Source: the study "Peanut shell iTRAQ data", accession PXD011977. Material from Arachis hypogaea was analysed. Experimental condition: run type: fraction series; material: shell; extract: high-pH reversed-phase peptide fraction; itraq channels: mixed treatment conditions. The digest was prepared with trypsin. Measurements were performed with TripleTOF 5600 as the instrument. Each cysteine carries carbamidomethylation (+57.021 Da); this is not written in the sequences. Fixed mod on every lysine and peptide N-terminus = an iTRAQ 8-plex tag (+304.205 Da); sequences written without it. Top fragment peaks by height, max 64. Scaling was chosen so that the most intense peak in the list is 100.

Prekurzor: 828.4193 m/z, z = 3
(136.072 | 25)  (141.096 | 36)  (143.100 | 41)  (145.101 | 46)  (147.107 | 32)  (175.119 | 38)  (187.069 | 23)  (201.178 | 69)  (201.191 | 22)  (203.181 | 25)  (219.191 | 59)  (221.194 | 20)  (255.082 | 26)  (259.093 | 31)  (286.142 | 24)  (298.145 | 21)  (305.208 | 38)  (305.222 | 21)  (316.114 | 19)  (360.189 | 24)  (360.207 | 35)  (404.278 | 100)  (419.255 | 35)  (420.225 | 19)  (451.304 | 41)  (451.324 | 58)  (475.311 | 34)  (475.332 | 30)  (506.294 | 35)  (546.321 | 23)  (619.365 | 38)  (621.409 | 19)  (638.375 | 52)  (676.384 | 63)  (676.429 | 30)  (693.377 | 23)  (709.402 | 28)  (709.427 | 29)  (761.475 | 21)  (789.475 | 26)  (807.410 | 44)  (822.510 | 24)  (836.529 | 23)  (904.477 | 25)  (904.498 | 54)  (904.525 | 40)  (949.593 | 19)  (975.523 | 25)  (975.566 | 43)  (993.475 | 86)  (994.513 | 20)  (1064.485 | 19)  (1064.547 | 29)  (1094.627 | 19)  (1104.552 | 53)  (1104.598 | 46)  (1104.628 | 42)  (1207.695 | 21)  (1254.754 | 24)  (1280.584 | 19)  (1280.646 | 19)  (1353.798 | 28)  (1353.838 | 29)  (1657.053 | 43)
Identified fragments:
y1 +R	175.119
y6	693.377
y7 +N	807.410
y9 +GE	993.475
y12 +SEA	1280.584
b1 +N	419.255
b2 +S	506.294
b3 +L	619.365
b4 +G	676.384
b5 +L	789.475
b6 +D	904.498
b7 +A	975.523
b8 +E	1104.598
GLD internal	286.142
DAE internal	316.114
Interpretation: NSLGLDAEVSEAGENFSVGQR
How sure: 99%
Modifications: only the fixed ones | Molecular formula: C97[13C]7H167N30[15N]O39 | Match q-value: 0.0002